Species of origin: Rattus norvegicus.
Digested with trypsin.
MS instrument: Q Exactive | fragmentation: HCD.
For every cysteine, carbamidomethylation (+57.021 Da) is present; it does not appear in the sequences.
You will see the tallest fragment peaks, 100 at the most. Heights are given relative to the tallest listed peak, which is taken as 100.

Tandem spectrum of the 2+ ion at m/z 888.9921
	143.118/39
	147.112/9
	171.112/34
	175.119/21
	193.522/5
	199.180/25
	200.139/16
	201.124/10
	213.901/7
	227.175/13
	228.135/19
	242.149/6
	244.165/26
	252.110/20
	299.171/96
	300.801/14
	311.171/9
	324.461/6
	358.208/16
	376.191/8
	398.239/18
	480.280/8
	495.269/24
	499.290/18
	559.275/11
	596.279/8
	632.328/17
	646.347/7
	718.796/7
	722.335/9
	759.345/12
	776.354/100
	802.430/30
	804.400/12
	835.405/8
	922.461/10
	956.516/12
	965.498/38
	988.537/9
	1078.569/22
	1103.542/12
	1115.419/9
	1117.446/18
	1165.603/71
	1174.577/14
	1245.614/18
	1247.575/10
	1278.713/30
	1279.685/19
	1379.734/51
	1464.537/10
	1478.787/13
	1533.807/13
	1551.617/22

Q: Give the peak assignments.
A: {"147.112": "y1 +K", "244.165": "y2 +P", "358.208": "y3 +N", "495.269": "y4 +H", "632.328": "y5 +H", "802.430": "y7 +GL", "965.498": "y8 +Y", "1078.569": "y9 +I", "1165.603": "y10 +S", "1278.713": "y11 +L", "1379.734": "y12 +T", "1478.787": "y13 +V", "171.112": "b2 +GI", "299.171": "b3 +Q", "398.239": "b4 +V", "499.290": "b5 +T", "1533.807": "b14", "143.118": "a2", "200.139": "int QV-CO", "201.124": "int VT", "228.135": "int QV", "242.149": "int IQ", "252.110": "int HN"}

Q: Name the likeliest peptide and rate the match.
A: GIQVTLSIYGLHHNPK
Posterior probability: 99%

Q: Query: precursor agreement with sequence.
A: Calc. m/z 888.9914, error +0.8 ppm.

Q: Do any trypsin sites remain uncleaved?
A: There are none.

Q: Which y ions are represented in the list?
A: y1, y2, y3, y4, y5, y7, y8, y9, y10, y11, y12 and y13.

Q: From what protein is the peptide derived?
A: Cytochrome P450 4A10 (Cyp4a10, P08516), residues 407 to 422 (not unique: other genes encoding it, 1).